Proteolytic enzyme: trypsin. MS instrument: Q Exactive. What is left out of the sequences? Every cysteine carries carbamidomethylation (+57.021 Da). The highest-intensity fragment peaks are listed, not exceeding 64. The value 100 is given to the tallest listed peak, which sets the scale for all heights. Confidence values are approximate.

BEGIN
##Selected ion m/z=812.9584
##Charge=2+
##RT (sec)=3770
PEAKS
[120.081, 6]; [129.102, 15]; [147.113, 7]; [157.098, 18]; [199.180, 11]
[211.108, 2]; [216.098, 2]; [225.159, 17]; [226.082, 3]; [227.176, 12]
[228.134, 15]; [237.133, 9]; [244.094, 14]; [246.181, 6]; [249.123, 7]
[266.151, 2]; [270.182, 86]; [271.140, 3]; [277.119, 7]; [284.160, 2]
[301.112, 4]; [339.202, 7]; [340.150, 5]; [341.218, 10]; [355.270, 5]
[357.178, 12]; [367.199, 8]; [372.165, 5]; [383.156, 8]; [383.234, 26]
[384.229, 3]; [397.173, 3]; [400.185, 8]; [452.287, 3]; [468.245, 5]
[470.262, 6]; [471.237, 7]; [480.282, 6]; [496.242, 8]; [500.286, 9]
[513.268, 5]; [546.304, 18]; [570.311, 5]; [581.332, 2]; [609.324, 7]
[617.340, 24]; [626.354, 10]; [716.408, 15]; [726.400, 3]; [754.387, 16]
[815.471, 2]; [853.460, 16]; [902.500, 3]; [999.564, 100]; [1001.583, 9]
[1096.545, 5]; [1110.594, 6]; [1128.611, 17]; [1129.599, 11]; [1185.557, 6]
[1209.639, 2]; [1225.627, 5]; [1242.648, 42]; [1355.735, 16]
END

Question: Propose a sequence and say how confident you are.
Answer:
  GVILNEPSVVAYHVK, 0.99

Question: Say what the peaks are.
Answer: 999.564 -> y9, 270.182 -> b3, 383.234 -> y3, 617.340 -> y5, 157.098 -> b2, 546.304 -> y4, 1128.611 -> y10, 1355.735 -> y12, 129.102 -> a2, 228.134 -> internal LN, 716.408 -> y6, 244.094 -> internal NE, 227.176 -> internal IL, 357.178 -> internal LNE, 199.180 -> internal IL-CO, 341.218 -> internal ILN, 626.354 -> b6, 237.133 -> internal HV, 500.286 -> y9++, 147.113 -> y1, 609.324 -> b6-NH3, 471.237 -> internal VAYH, 480.282 -> b5-NH3, 470.262 -> internal ILNE, 1110.594 -> y10-H2O, 246.181 -> y2, 372.165 -> internal AYH, 226.082 -> internal NE-H2O, 902.500 -> y8, 726.400 -> y13-NH3++, 266.151 -> internal PSV-H2O, 815.471 -> y7, 216.098 -> internal NE-CO, 284.160 -> internal PSV

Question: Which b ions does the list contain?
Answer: b2, b3 and b6.